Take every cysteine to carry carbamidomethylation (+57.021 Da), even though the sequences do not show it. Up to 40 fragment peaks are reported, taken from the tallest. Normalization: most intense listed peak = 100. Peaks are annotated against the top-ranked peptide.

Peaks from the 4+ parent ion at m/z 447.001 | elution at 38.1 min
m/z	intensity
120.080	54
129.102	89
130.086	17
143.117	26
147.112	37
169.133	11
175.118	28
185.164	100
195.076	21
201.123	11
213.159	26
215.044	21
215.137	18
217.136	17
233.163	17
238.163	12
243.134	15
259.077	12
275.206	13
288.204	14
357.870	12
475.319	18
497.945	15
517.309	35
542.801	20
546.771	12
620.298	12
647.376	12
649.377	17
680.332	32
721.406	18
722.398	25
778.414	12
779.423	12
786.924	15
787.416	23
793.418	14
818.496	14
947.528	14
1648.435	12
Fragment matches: 147.112 is y1, 275.206 is y2, 475.319 is y4, 238.163 is y4^2+, 818.496 is y7, 947.528 is y8, 542.801 is y9^2+, 722.398 is y12^2+, 786.924 is y13^2+, 213.159 is b2, 129.102 is y1-18, 130.086 is y1-17, 778.414 is y13-17^2+, 185.164 is a2
Assignment: VLEM[Oxidation]IVHETELSIKK
Conf.: high, 99%
PTMs: oxidation on M4
Elemental formula: C79H137N19O25S
Share of listed intensity explained: 46%
Bond coverage: 8 of 14
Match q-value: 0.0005
Precursor neutral mass: 1783.975 Da

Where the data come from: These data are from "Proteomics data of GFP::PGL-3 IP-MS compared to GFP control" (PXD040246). Biological source: Caenorhabditis elegans. Experimental condition: material: embryos; treatment: heat stress (26 °C); extract: GFP-Trap immunoprecipitation. Digestion enzyme: trypsin. Fragment spectra were generated by HCD and measured on Orbitrap Exploris 480.